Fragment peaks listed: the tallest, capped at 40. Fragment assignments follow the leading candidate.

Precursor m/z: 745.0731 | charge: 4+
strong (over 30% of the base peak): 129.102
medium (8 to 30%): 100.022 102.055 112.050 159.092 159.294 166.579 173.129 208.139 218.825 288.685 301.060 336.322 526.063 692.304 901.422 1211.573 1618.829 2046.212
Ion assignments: no ion series assigned
Proposed peptide: none found

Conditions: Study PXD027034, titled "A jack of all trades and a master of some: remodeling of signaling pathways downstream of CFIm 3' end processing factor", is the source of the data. The material is from Homo sapiens. Acquisition was done on Q Exactive HF.